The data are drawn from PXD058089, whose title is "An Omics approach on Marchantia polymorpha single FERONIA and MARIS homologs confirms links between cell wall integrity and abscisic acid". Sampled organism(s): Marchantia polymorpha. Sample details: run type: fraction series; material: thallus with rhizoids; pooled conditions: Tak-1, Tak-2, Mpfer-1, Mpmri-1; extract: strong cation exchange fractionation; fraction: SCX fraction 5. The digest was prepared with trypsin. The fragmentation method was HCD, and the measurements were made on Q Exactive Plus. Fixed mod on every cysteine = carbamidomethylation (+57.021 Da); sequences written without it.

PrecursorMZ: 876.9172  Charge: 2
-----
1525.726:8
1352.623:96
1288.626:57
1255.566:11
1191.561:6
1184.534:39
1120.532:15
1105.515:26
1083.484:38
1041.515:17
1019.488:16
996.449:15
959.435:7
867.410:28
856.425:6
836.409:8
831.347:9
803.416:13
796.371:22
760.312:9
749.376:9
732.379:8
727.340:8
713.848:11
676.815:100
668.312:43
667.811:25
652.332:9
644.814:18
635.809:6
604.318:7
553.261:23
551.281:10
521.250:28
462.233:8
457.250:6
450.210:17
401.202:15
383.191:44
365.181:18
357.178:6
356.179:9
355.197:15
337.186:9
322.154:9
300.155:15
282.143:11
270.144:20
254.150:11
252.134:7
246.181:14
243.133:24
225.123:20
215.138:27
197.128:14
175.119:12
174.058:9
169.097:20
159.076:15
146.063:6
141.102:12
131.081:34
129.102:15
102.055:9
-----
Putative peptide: ELGTPATSEAQFAQM[+15.9949]R
How sure: 0.99
Share of listed intensity explained: 77% | Bond coverage: 14 of 15 | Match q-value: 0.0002 | Protein's organism: Marchantia polymorpha | Precursor neutral mass: 1751.820 Da
Ion assignments:
  175.119 y1
  322.154 y2
  450.210 y3
  521.250 y4
  668.312 y5
  796.371 y6
  867.410 y7
  996.449 y8
  1083.484 y9
  1184.534 y10
  1255.566 y11
  1352.623 y12
  676.815 y12^2
  727.340 y13^2
  243.133 b2
  300.155 b3
  401.202 b4
  457.250 y4-64
  604.318 y5-64
  732.379 y6-64
  803.416 y7-64
  1019.488 y9-64
  1120.532 y10-64
  1288.626 y12-64
  644.814 y12-64^2
  667.811 y12-18^2
  225.123 b2-18
  282.143 b3-18
  383.191 b4-18
  551.281 b6-18
  652.332 b7-18
  102.055 a1
  215.138 a2
  131.081 internal GT-28
  141.102 internal PA-28
  159.076 internal GT
  169.097 internal PA
  252.134 internal TPA-18
  270.144 internal TPA
  357.178 internal PATS